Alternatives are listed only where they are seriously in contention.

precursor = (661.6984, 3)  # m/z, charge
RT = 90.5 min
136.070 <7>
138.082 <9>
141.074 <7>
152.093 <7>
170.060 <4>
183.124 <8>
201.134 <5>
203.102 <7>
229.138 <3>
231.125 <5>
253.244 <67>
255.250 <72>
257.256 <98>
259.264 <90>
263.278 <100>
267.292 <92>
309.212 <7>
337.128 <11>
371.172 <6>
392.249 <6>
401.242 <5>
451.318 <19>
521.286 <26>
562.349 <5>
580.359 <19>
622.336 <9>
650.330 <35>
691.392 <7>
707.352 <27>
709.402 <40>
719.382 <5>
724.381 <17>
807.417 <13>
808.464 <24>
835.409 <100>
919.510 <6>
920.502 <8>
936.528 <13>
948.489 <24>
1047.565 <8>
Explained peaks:
451.318  y1 +K(tmtpro)
580.359  y2 +E
709.402  y3 +E
808.464  y4 +V
936.528  y5 +Q
392.249  b1 +(tmtpro)-S
521.286  b2 +E
650.330  b3 +E
707.352  b4 +G
835.409  b5 +Q
948.489  b6 +L
1047.565  b7 +V
562.349  y2-H2O
691.392  y3-H2O
919.510  y5-NH3
622.336  a3
807.417  a5
920.502  a6
Possible sequences:
* (tmtpro)-SEEGQLVQVEEK(tmtpro) (99%)
Mods: a TMTpro tag on the N-terminus and a TMTpro tag on K12
Elemental formula: C73[13C]14H145N17[15N]4O30
Calculated mass: 1982.0817 Da
Precursor mass error: -4.2 ppm
Explained intensity: 38%
Bond coverage: 11 of 11
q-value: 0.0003
Neutral mass: 1982.073 Da
Order taken from the database: none

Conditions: Species sampled: Cricetulus griseus. The sample: run type: fraction series; strain: CHO-K1 GS; material: cells; extract: tryptic peptides, high pH reversed-phase fraction; fraction: fraction 1. Enzyme: trypsin. Acquired on timsTOF Pro.